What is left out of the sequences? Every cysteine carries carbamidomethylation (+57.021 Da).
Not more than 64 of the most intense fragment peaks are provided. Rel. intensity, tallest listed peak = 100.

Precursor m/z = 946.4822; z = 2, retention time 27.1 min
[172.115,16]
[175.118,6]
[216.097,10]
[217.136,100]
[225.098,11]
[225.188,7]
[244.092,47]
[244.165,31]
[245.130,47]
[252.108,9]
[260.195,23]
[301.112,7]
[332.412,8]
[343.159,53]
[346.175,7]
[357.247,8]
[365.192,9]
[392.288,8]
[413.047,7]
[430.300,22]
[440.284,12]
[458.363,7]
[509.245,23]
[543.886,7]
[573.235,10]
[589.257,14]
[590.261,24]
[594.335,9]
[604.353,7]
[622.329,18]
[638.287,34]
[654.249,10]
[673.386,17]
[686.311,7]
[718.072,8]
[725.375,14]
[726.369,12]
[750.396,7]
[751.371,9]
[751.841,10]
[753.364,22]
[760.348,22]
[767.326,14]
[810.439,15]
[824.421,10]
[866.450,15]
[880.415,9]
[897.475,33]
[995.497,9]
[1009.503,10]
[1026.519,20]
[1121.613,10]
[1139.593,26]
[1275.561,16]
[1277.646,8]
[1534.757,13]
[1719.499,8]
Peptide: MIIGSNHIESHNEGLLK 0.99
Modified residues: none | Mass error: -6.5 ppm | Share of listed intensity explained: 53% | Bonds covered: 10 of 16 | Precursor neutral mass: 1890.950 Da | Residues whose order the peaks leave open: M1-I2, G4-H7, N12-E13, L16-K17
Matched peaks: 216.10 = internal NE-CO, 217.14 = a2, 225.10 = internal SH, 244.09 = internal NE, 245.13 = b2, 252.11 = internal NH, 260.20 = y2, 301.11 = internal NEG, 365.19 = internal NHI, 430.30 = y4, 673.39 = y6, 725.38 = a7, 751.84 = b14-NH3++, 753.36 = b7, 760.35 = b14++, 810.44 = y7, 824.42 = y15++, 866.45 = b8, 897.48 = y8, 995.50 = b9, 1026.52 = y9, 1139.59 = y10, 1534.76 = y14

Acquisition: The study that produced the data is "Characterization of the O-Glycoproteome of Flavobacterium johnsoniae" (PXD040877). The sample is from Flavobacterium johnsoniae UW101. Peptides were produced with trypsin as the protease. The data come from Orbitrap Fusion Lumos.